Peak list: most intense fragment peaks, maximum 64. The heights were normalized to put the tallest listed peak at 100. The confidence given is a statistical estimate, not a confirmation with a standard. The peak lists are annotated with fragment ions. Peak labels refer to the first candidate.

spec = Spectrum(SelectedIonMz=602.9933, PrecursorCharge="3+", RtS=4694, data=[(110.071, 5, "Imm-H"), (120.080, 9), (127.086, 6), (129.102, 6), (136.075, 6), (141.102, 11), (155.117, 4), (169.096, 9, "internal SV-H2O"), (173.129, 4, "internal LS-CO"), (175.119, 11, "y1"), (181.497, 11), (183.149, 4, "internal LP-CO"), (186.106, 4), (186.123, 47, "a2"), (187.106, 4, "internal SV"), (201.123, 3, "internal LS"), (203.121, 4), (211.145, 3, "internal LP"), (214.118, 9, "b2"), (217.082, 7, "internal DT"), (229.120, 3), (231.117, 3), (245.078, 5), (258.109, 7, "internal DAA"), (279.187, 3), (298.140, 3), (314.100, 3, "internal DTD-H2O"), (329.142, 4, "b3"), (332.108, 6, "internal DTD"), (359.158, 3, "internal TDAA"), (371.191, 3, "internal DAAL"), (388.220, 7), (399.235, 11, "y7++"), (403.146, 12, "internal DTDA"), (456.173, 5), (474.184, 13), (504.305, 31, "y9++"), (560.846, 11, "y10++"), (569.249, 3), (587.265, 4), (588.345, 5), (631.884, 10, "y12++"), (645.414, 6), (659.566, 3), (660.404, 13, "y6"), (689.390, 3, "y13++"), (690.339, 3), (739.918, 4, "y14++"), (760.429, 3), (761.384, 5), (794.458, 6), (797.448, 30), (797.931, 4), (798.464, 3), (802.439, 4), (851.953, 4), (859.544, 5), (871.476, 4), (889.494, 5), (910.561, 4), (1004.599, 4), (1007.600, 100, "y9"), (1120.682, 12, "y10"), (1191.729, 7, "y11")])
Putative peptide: NVDTDAALPLHSVLSVR
Probability correct: 0.99
Elemental formula: C78H131N23O26; Error: -3.0 ppm; Protein's organism: Toxoplasma gondii

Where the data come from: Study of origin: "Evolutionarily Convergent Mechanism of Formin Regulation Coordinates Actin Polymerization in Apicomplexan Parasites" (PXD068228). The origin of the sample is Toxoplasma gondii ME49. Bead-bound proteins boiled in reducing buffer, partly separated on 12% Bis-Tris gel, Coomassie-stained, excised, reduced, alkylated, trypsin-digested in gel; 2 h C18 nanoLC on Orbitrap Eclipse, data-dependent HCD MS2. Peptides were generated by digestion with trypsin. Mass spectrometer used: Orbitrap Eclipse.